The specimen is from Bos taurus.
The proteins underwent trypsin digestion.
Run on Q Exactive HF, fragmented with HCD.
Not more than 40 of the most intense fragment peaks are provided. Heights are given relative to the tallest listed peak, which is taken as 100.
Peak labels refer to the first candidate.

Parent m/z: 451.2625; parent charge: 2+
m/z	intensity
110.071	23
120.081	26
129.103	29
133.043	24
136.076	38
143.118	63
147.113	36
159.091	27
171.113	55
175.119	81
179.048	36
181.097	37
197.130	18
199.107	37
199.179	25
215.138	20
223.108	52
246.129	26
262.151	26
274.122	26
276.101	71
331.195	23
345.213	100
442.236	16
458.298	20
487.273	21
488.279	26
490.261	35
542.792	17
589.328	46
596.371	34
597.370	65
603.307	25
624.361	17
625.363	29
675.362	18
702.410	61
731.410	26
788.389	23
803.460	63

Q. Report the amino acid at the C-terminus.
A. Lysine (K)

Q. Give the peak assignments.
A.
- y1-H2O, 129.103
- imm(C(cam)), 133.043
- a2, 143.118
- y1, 147.113
- b2, 171.113
- y3, 345.213
- y4, 458.298
- y6, 731.410

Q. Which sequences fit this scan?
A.
- GLC[Carbamidomethyl]IIPTK (prob. 0.95)

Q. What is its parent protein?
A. Xanthine dehydrogenase/oxidase (XDH, P80457), residues 997 to 1004.

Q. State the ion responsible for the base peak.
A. m/z 345.213 is due to y3, that is, the last 3 residues (PTK), charge 1+.

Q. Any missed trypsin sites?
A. Missed cleavages: none.